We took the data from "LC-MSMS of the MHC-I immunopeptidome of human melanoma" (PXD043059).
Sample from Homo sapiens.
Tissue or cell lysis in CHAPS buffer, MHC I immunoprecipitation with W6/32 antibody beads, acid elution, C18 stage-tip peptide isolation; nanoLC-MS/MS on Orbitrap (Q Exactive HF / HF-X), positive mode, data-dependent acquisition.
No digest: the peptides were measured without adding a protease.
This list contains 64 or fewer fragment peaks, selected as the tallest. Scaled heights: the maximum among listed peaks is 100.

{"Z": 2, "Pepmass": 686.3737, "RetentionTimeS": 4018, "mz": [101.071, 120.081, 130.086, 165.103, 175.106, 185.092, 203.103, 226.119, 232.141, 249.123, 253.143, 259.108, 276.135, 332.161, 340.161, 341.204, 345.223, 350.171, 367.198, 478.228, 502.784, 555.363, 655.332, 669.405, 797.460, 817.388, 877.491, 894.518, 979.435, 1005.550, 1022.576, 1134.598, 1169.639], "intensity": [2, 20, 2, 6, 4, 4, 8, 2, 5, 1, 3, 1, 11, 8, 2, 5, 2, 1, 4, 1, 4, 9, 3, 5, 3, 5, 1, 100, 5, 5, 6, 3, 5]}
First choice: TTFQPQNPLLGR - secure
Mods: none | Share of listed intensity explained: 86% | Cleavages seen: 8 of 11 | From protein: Metastasis-associated protein MTA3 (MTA3, Q9BTC8) | Species: Homo sapiens | Residues the ladder does not order: P8-L9, G11-R12
Assigned peaks: 232.141 = y2, 345.223 = y3, 555.363 = y5, 669.405 = y6, 797.460 = y7, 894.518 = y8, 1022.576 = y9, 1169.639 = y10, 203.103 = b2, 350.171 = b3, 478.228 = b4, 817.388 = b7, 877.491 = y8-NH3, 1005.550 = y9-NH3, 185.092 = b2-H2O, 332.161 = b3-H2O, 175.106 = a2, 226.119 = int. QP, 249.123 = int. TF, 276.135 = int. FQ, 340.161 = int. PQN, 101.071 = immonium Q, 120.081 = immonium F